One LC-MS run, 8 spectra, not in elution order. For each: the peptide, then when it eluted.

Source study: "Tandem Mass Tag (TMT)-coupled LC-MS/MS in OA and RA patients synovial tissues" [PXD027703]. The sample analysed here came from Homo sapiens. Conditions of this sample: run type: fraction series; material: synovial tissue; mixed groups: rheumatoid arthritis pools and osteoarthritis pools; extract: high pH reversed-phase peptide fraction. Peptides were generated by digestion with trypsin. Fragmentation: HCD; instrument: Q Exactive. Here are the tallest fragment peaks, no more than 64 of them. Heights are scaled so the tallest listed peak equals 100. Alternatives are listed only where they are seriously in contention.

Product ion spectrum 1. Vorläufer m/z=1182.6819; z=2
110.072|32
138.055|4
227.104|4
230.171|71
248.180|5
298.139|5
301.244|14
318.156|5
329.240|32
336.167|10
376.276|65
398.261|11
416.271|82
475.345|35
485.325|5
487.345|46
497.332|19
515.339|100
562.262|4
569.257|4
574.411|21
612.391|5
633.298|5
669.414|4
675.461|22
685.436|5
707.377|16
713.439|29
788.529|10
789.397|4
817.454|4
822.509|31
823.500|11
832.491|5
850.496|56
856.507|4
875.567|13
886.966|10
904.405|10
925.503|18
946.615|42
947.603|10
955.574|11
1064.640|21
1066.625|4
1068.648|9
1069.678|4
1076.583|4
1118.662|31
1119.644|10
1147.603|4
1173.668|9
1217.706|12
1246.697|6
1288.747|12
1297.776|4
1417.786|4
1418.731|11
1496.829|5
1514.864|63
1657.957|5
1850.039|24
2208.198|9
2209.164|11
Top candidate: (tmt)-VSVPTHPEAVGDASLTVVK(tmt)
Certainty: 0.99
Ions assigned:
110.072|32 = imm(H)
138.055|4 = unknown
227.104|4 = int PE
230.171|71 = whole tag
248.180|5 = unknown
298.139|5 = int PEA
301.244|14 = a1
318.156|5 = int PTH-H2O
329.240|32 = b1
336.167|10 = int PTH
376.276|65 = y1
398.261|11 = b2-H2O
416.271|82 = b2
475.345|35 = y2
485.325|5 = unknown
487.345|46 = a3
497.332|19 = b3-H2O
515.339|100 = b3
562.262|4 = int PTHPE
569.257|4 = int PEAVGD
574.411|21 = y3
612.391|5 = b4
633.298|5 = int PTHPEA
669.414|4 = unknown
675.461|22 = y4
685.436|5 = unknown
707.377|16 = unknown
713.439|29 = b5
788.529|10 = y5
789.397|4 = unknown
817.454|4 = y14-H2O(2+)
822.509|31 = unknown
823.500|11 = unknown
832.491|5 = b6-H2O
850.496|56 = b6
856.507|4 = unknown
875.567|13 = y6
886.966|10 = b16-H2O(2+)
904.405|10 = unknown
925.503|18 = y16(2+)
946.615|42 = y7
947.603|10 = unknown
955.574|11 = unknown
1064.640|21 = unknown
1066.625|4 = unknown
1068.648|9 = unknown
1069.678|4 = unknown
1076.583|4 = b8
1118.662|31 = y9
1119.644|10 = unknown
1147.603|4 = unknown
1173.668|9 = precursor-H2O(2+)
1217.706|12 = y10
1246.697|6 = b10
1288.747|12 = y11
1297.776|4 = unknown
1417.786|4 = y12
1418.731|11 = b12
1496.829|5 = y13-H2O
1514.864|63 = y13
1657.957|5 = unknown
1850.039|24 = y16
2208.198|9 = unknown
2209.164|11 = unknown
Retention time: 33.3 min

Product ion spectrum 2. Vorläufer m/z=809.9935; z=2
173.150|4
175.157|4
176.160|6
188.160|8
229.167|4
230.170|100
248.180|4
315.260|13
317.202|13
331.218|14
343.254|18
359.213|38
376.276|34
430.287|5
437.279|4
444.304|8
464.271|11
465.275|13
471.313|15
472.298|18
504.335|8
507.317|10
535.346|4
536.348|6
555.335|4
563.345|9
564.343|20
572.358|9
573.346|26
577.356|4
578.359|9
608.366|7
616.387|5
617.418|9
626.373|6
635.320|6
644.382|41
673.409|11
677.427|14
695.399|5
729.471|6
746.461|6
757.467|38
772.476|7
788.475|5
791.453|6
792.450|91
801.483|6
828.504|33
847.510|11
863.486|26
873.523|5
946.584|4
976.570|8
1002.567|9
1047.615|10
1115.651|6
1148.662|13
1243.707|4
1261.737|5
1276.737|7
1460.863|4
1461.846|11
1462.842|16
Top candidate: (tmt)-IQTTVTELQK(tmt)
Certainty: 0.99
Ions assigned:
173.150|4 = unknown
175.157|4 = unknown
176.160|6 = unknown
188.160|8 = unknown
229.167|4 = unknown
230.170|100 = whole tag
248.180|4 = unknown
315.260|13 = a1
317.202|13 = unknown
331.218|14 = unknown
343.254|18 = b1
359.213|38 = unknown
376.276|34 = y1
430.287|5 = unknown
437.279|4 = unknown
444.304|8 = unknown
464.271|11 = unknown
465.275|13 = y6-NH3(2+)
471.313|15 = b2
472.298|18 = unknown
504.335|8 = y2
507.317|10 = unknown
535.346|4 = unknown
536.348|6 = unknown
555.335|4 = b3-NH3
563.345|9 = unknown
564.343|20 = unknown
572.358|9 = b3
573.346|26 = unknown
577.356|4 = unknown
578.359|9 = unknown
608.366|7 = unknown
616.387|5 = unknown
617.418|9 = y3
626.373|6 = unknown
635.320|6 = unknown
644.382|41 = unknown
673.409|11 = b4
677.427|14 = unknown
695.399|5 = unknown
729.471|6 = unknown
746.461|6 = y4
757.467|38 = unknown
772.476|7 = b5
788.475|5 = unknown
791.453|6 = unknown
792.450|91 = unknown
801.483|6 = precursor-NH3(2+)
828.504|33 = unknown
847.510|11 = y5
863.486|26 = unknown
873.523|5 = b6
946.584|4 = y6
976.570|8 = unknown
1002.567|9 = b7
1047.615|10 = y7
1115.651|6 = b8
1148.662|13 = y8
1243.707|4 = b9
1261.737|5 = unknown
1276.737|7 = y9
1460.863|4 = unknown
1461.846|11 = unknown
1462.842|16 = unknown
Retention time: 31.0 min

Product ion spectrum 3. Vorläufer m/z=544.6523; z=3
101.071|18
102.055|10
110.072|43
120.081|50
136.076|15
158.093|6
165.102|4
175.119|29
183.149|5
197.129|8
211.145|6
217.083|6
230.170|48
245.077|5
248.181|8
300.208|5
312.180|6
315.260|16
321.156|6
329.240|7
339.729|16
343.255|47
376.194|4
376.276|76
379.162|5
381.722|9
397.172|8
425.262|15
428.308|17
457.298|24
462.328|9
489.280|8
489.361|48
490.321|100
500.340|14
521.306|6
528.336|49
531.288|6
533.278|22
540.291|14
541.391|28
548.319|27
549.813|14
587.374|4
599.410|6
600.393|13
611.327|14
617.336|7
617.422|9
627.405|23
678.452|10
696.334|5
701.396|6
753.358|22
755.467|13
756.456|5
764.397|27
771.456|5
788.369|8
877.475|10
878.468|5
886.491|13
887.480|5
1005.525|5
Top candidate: (tmt)-INAVQISEPLYR
Certainty: 0.99
Ions assigned:
101.071|18 = imm(Q)
102.055|10 = imm(E)
110.072|43 = unknown
120.081|50 = unknown
136.076|15 = imm(Y)
158.093|6 = y1-NH3
165.102|4 = unknown
175.119|29 = y1
183.149|5 = unknown
197.129|8 = unknown
211.145|6 = unknown
217.083|6 = unknown
230.170|48 = whole tag
245.077|5 = unknown
248.181|8 = unknown
300.208|5 = unknown
312.180|6 = unknown
315.260|16 = a1
321.156|6 = y2-NH3
329.240|7 = unknown
339.729|16 = unknown
343.255|47 = b1
376.194|4 = unknown
376.276|76 = unknown
379.162|5 = unknown
381.722|9 = unknown
397.172|8 = unknown
425.262|15 = unknown
428.308|17 = unknown
457.298|24 = b2
462.328|9 = unknown
489.280|8 = unknown
489.361|48 = unknown
490.321|100 = unknown
500.340|14 = a3
521.306|6 = unknown
528.336|49 = b3
531.288|6 = y4-NH3
533.278|22 = unknown
540.291|14 = unknown
541.391|28 = unknown
548.319|27 = y4
549.813|14 = unknown
587.374|4 = unknown
599.410|6 = a4
600.393|13 = unknown
611.327|14 = unknown
617.336|7 = unknown
617.422|9 = unknown
627.405|23 = b4
678.452|10 = unknown
696.334|5 = unknown
701.396|6 = unknown
753.358|22 = unknown
755.467|13 = b5
756.456|5 = unknown
764.397|27 = y6
771.456|5 = unknown
788.369|8 = unknown
877.475|10 = y7
878.468|5 = unknown
886.491|13 = unknown
887.480|5 = unknown
1005.525|5 = unknown
Retention time: 35.9 min

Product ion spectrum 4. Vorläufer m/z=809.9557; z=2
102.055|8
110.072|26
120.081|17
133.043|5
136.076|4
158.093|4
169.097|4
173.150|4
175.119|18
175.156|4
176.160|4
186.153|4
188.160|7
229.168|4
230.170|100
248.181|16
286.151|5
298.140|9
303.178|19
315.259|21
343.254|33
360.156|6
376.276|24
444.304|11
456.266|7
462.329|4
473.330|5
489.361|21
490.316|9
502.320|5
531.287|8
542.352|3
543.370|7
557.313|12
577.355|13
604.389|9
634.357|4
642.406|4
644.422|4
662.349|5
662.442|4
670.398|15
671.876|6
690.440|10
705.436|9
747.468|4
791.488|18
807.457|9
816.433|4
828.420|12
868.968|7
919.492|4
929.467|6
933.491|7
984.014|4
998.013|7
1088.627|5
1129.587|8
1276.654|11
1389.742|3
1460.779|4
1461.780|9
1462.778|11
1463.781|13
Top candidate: (tmt)-LFSLTPAEVEQR
Certainty: 0.99
Ions assigned:
102.055|8 = imm(E)
110.072|26 = unknown
120.081|17 = imm(F)
133.043|5 = unknown
136.076|4 = unknown
158.093|4 = y1-NH3
169.097|4 = unknown
173.150|4 = unknown
175.119|18 = y1
175.156|4 = unknown
176.160|4 = unknown
186.153|4 = unknown
188.160|7 = unknown
229.168|4 = unknown
230.170|100 = whole tag
248.181|16 = unknown
286.151|5 = y2-NH3
298.140|9 = int PAE
303.178|19 = y2
315.259|21 = a1
343.254|33 = b1
360.156|6 = unknown
376.276|24 = unknown
444.304|11 = unknown
456.266|7 = unknown
462.329|4 = a2
473.330|5 = unknown
489.361|21 = unknown
490.316|9 = unknown
502.320|5 = unknown
531.287|8 = y4
542.352|3 = unknown
543.370|7 = unknown
557.313|12 = unknown
577.355|13 = b3
604.389|9 = unknown
634.357|4 = unknown
642.406|4 = unknown
644.422|4 = unknown
662.349|5 = unknown
662.442|4 = a4
670.398|15 = unknown
671.876|6 = unknown
690.440|10 = b4
705.436|9 = unknown
747.468|4 = unknown
791.488|18 = b5
807.457|9 = unknown
816.433|4 = unknown
828.420|12 = y7
868.968|7 = unknown
919.492|4 = unknown
929.467|6 = y8
933.491|7 = unknown
984.014|4 = unknown
998.013|7 = unknown
1088.627|5 = b8
1129.587|8 = y10
1276.654|11 = y11
1389.742|3 = unknown
1460.779|4 = unknown
1461.780|9 = unknown
1462.778|11 = unknown
1463.781|13 = unknown
Retention time: 41.4 min

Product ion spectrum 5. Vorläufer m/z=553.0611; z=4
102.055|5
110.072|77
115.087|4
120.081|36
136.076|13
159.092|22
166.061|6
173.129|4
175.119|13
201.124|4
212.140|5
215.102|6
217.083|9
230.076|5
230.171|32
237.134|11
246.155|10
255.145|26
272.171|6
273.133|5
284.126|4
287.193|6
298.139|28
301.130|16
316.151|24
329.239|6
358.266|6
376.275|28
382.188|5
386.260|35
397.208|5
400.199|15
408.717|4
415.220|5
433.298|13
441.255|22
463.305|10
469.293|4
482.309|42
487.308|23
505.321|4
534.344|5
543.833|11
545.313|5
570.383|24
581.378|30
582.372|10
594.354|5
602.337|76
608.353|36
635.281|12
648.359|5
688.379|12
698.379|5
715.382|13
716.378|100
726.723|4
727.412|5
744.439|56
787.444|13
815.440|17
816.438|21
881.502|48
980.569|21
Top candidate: (tmt)-GVTDNVVDTVVHYVPLPR
Certainty: 0.99
Ions assigned:
102.055|5 = unknown
110.072|77 = imm(H)
115.087|4 = unknown
120.081|36 = unknown
136.076|13 = imm(Y)
159.092|22 = unknown
166.061|6 = unknown
173.129|4 = int VT-CO
175.119|13 = y1
201.124|4 = int VT
212.140|5 = unknown
215.102|6 = int VD
217.083|9 = int TD
230.076|5 = int DN
230.171|32 = whole tag
237.134|11 = int VH
246.155|10 = unknown
255.145|26 = y2-NH3
272.171|6 = y2
273.133|5 = int HY-CO
284.126|4 = unknown
287.193|6 = b1
298.139|28 = int VTD-H2O
301.130|16 = int HY
316.151|24 = int VTD
329.239|6 = unknown
358.266|6 = a2
376.275|28 = unknown
382.188|5 = unknown
386.260|35 = b2
397.208|5 = unknown
400.199|15 = int VHY
408.717|4 = unknown
415.220|5 = int VVDT
433.298|13 = unknown
441.255|22 = y7(2+)
463.305|10 = unknown
469.293|4 = b3-H2O
482.309|42 = y4
487.308|23 = b3
505.321|4 = unknown
534.344|5 = unknown
543.833|11 = unknown
545.313|5 = unknown
570.383|24 = unknown
581.378|30 = y5
582.372|10 = unknown
594.354|5 = unknown
602.337|76 = b4
608.353|36 = unknown
635.281|12 = unknown
648.359|5 = y11(2+)
688.379|12 = a5
698.379|5 = unknown
715.382|13 = unknown
716.378|100 = b5
726.723|4 = unknown
727.412|5 = y6-NH3
744.439|56 = y6
787.444|13 = unknown
815.440|17 = b6
816.438|21 = unknown
881.502|48 = y7
980.569|21 = y8
Retention time: 49.8 min

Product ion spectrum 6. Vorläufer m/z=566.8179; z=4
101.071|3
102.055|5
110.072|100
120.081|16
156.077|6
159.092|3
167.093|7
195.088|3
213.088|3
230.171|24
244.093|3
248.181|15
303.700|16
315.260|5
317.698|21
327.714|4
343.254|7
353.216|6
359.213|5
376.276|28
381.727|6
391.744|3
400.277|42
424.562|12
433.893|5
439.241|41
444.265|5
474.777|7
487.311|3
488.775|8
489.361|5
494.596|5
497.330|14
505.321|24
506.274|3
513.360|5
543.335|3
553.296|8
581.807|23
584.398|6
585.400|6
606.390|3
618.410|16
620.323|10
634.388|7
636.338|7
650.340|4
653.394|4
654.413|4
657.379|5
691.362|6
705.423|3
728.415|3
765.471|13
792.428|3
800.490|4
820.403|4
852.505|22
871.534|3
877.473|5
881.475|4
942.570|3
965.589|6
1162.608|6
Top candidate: (tmt)-LGPHAGDVEGHLSFLEK(tmt)
Certainty: 0.99
Ions assigned:
101.071|3 = unknown
102.055|5 = imm(E)
110.072|100 = imm(H)
120.081|16 = imm(F)
156.077|6 = unknown
159.092|3 = unknown
167.093|7 = int GH-CO
195.088|3 = int GH
213.088|3 = unknown
230.171|24 = whole tag
244.093|3 = int AGD
248.181|15 = unknown
303.700|16 = unknown
315.260|5 = a1
317.698|21 = b4(2+)
327.714|4 = unknown
343.254|7 = b1
353.216|6 = b5(2+)
359.213|5 = unknown
376.276|28 = y1
381.727|6 = b6(2+)
391.744|3 = unknown
400.277|42 = b2
424.562|12 = unknown
433.893|5 = b11(3+)
439.241|41 = b7(2+)
444.265|5 = unknown
474.777|7 = unknown
487.311|3 = y2-H2O
488.775|8 = b8(2+)
489.361|5 = unknown
494.596|5 = unknown
497.330|14 = b3
505.321|24 = y2
506.274|3 = unknown
513.360|5 = unknown
543.335|3 = unknown
553.296|8 = b9(2+)
581.807|23 = b10(2+)
584.398|6 = unknown
585.400|6 = unknown
606.390|3 = a4
618.410|16 = y3
620.323|10 = unknown
634.388|7 = b4
636.338|7 = unknown
650.340|4 = b11(2+)
653.394|4 = unknown
654.413|4 = unknown
657.379|5 = unknown
691.362|6 = unknown
705.423|3 = b5
728.415|3 = unknown
765.471|13 = y4
792.428|3 = unknown
800.490|4 = unknown
820.403|4 = unknown
852.505|22 = y5
871.534|3 = unknown
877.473|5 = b7
881.475|4 = unknown
942.570|3 = unknown
965.589|6 = y6
1162.608|6 = b10
Retention time: 37.6 min

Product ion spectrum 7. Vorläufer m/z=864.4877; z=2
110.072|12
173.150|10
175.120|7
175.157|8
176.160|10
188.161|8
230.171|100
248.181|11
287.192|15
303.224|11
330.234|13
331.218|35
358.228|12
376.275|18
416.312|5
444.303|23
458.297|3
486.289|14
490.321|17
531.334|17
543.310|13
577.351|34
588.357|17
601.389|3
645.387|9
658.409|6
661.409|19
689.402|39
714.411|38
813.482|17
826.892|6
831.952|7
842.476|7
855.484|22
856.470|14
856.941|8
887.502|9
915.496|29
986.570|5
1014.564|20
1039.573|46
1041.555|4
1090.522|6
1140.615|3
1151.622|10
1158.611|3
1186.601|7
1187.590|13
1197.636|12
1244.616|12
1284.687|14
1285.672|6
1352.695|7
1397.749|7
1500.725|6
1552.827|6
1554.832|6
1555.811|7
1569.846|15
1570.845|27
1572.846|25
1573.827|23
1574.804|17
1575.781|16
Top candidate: (tmt)-TLSGTPEVHSNK(tmt)
Certainty: 0.99
Ions assigned:
110.072|12 = imm(H)
173.150|10 = unknown
175.120|7 = unknown
175.157|8 = unknown
176.160|10 = unknown
188.161|8 = unknown
230.171|100 = whole tag
248.181|11 = unknown
287.192|15 = unknown
303.224|11 = a1
330.234|13 = unknown
331.218|35 = b1
358.228|12 = unknown
376.275|18 = y1
416.312|5 = a2
444.303|23 = b2
458.297|3 = unknown
486.289|14 = unknown
490.321|17 = y2
531.334|17 = b3
543.310|13 = unknown
577.351|34 = y3
588.357|17 = b4
601.389|3 = unknown
645.387|9 = unknown
658.409|6 = unknown
661.409|19 = a5
689.402|39 = b5
714.411|38 = y4
813.482|17 = y5
826.892|6 = unknown
831.952|7 = unknown
842.476|7 = unknown
855.484|22 = precursor-H2O(2+)
856.470|14 = unknown
856.941|8 = unknown
887.502|9 = a7
915.496|29 = b7
986.570|5 = a8
1014.564|20 = b8
1039.573|46 = y7
1041.555|4 = unknown
1090.522|6 = unknown
1140.615|3 = y8
1151.622|10 = b9
1158.611|3 = unknown
1186.601|7 = unknown
1187.590|13 = unknown
1197.636|12 = y9
1244.616|12 = unknown
1284.687|14 = y10
1285.672|6 = unknown
1352.695|7 = b11
1397.749|7 = y11
1500.725|6 = unknown
1552.827|6 = unknown
1554.832|6 = unknown
1555.811|7 = unknown
1569.846|15 = unknown
1570.845|27 = unknown
1572.846|25 = unknown
1573.827|23 = unknown
1574.804|17 = unknown
1575.781|16 = unknown
Retention time: 18.7 min

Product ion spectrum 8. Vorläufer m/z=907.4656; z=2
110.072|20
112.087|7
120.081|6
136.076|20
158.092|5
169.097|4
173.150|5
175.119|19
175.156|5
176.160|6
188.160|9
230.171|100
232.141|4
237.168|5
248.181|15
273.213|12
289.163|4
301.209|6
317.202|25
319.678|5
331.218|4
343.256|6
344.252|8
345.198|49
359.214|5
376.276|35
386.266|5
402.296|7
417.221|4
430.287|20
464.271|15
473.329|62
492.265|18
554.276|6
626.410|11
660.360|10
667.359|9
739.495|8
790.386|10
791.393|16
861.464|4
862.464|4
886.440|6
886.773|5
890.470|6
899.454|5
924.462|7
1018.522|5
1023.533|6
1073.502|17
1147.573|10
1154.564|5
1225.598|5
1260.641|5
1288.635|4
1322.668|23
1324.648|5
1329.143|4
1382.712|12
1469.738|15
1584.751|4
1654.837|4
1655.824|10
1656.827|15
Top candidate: (tmt)-DFPAMVQELHQGGR
Certainty: 0.99
Ions assigned:
110.072|20 = imm(H)
112.087|7 = imm(R-NH3)
120.081|6 = imm(F)
136.076|20 = unknown
158.092|5 = y1-NH3
169.097|4 = unknown
173.150|5 = unknown
175.119|19 = y1
175.156|5 = unknown
176.160|6 = unknown
188.160|9 = unknown
230.171|100 = whole tag
232.141|4 = y2
237.168|5 = unknown
248.181|15 = unknown
273.213|12 = unknown
289.163|4 = y3
301.209|6 = unknown
317.202|25 = a1
319.678|5 = unknown
331.218|4 = unknown
343.256|6 = unknown
344.252|8 = unknown
345.198|49 = b1
359.214|5 = unknown
376.276|35 = unknown
386.266|5 = unknown
402.296|7 = unknown
417.221|4 = y4
430.287|20 = unknown
464.271|15 = a2
473.329|62 = unknown
492.265|18 = b2
554.276|6 = y5
626.410|11 = unknown
660.360|10 = b4
667.359|9 = y6
739.495|8 = unknown
790.386|10 = unknown
791.393|16 = b5
861.464|4 = unknown
862.464|4 = a6
886.440|6 = unknown
886.773|5 = unknown
890.470|6 = b6
899.454|5 = unknown
924.462|7 = y8
1018.522|5 = b7
1023.533|6 = y9
1073.502|17 = unknown
1147.573|10 = b8
1154.564|5 = y10
1225.598|5 = y11
1260.641|5 = b9
1288.635|4 = unknown
1322.668|23 = y12
1324.648|5 = unknown
1329.143|4 = unknown
1382.712|12 = unknown
1469.738|15 = y13
1584.751|4 = unknown
1654.837|4 = unknown
1655.824|10 = unknown
1656.827|15 = unknown
Retention time: 35.4 min